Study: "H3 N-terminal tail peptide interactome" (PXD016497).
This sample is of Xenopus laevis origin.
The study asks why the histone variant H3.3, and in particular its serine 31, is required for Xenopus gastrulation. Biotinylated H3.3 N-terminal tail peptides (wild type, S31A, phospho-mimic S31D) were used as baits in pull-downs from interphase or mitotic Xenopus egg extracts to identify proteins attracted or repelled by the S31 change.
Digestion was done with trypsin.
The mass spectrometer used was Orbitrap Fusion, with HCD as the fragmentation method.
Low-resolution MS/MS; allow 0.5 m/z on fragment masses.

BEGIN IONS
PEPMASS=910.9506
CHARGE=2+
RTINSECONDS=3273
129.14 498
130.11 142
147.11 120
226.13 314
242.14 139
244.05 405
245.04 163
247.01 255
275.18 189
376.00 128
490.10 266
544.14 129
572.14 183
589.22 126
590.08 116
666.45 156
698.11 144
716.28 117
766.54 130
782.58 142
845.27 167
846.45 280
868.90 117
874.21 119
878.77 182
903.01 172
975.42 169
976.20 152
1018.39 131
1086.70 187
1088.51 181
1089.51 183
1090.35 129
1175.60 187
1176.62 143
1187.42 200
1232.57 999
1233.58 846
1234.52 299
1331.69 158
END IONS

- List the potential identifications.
  MDENVGSLETVEELKK - firm, 99%

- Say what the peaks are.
  147.11 y1 +K, 275.18 y2 +K, 846.45 y7, 1088.51 y9 +LE, 1175.60 y10 +S, 1232.57 y11 +G, 1331.69 y12 +V, 666.45 y12++, 247.01 b2 +MD, 376.00 b3 +E, 490.10 b4 +N, 589.22 b5 +V, 129.14 y1-H2O, 572.14 b5-NH3, 716.28 b7-NH3, 975.42 y8 or b9, 1176.62 y10 isotope, 1233.58 y11 isotope

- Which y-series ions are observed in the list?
  y1, y2, y7, y9, y10, y11 and y12.

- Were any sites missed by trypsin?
  Missed cleavage count: 1; located after K15.

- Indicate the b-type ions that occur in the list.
  b2, b3, b4 and b5.